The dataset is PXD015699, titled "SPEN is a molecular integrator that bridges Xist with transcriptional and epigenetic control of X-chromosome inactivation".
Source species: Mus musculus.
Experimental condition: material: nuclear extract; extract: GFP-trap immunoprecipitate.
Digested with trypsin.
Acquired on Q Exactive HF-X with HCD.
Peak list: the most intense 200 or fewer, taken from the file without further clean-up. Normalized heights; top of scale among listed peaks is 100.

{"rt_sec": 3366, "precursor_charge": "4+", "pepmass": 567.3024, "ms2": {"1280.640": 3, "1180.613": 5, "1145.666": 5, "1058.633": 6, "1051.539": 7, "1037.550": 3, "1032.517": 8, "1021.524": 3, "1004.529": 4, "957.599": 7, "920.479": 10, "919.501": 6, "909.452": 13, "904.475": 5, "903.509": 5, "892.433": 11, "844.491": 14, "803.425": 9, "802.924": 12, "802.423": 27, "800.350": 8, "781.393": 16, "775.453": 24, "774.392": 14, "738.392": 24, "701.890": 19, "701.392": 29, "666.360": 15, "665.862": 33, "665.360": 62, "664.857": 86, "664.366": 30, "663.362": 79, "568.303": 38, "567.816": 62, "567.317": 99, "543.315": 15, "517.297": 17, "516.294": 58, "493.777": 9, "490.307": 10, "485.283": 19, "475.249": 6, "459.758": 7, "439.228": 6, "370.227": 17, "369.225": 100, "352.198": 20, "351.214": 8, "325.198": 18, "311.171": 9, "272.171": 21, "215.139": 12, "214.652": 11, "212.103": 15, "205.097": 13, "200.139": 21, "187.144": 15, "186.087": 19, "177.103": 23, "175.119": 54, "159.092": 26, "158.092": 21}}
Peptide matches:
* APRPPKQPNVQDFQFFPPR | 0.99
PTMs: none | Formula: C106H156N30O26 | Monoisotopic mass: 2265.1807 Da | Precursor error: -0.1 ppm | Share of listed intensity explained: 59% | Bond coverage: 11 of 18 | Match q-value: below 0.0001 | Stretches of unproven order: A1-R3, P4-Q7, P8-N9, Q11-D12
Explained peaks: 369.225 y3, 664.857 b12 2+, 663.362 y5, 665.360 b12 2+ iso1, 516.294 y4, 175.119 y1, 665.862 b12 2+ iso2, 664.366 y5 iso1, 802.423 b14 2+, 738.392 b13 2+, 775.453 b7, 158.092 y1-NH3, 272.171 y2, 352.198 y3-NH3, 325.198 b3, 517.297 y4 iso1, 370.227 y3 iso1, 543.315 b10 2+, 212.103 PN internal, 666.360 b12 2+ iso3, 774.392 y6-NH3, 802.924 b14 2+ iso1, 493.777 b9 2+, 803.425 b14 2+ iso2, 311.171 PNV internal, 351.214 y3-H2O, 439.228 QPNV internal, 1280.640 y10